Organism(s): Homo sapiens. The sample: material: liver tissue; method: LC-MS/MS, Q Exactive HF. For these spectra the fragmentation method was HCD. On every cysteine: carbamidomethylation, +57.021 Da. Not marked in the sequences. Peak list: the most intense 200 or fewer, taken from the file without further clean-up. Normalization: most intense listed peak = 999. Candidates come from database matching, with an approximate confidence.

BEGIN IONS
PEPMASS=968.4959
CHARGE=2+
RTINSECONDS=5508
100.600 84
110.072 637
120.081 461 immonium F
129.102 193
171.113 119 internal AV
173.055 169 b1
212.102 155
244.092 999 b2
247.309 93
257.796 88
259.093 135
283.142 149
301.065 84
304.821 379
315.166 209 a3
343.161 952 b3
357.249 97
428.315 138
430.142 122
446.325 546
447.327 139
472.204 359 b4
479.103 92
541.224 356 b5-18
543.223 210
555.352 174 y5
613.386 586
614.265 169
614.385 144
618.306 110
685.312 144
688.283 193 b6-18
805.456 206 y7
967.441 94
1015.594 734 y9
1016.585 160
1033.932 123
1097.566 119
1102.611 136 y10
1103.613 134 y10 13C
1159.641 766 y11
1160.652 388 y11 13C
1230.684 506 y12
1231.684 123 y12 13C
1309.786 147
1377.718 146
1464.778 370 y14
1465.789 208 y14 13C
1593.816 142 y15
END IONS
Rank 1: [Carbamyl]-EAVESFAGSPLSYRPVAI
Probability correct: 0.99
Other candidates: none found
Mods: carbamylation on the N-terminus; Theoretical neutral mass: 1934.9738 Da; Precursor error: +1.8 ppm; Share of listed intensity explained: 59%; Cleavages seen: 10 of 17; Taxon: Homo sapiens; Neutral mass: 1934.977 Da; Order taken from the database: S5-F6, P10-L11, S12-Y13, R14-I18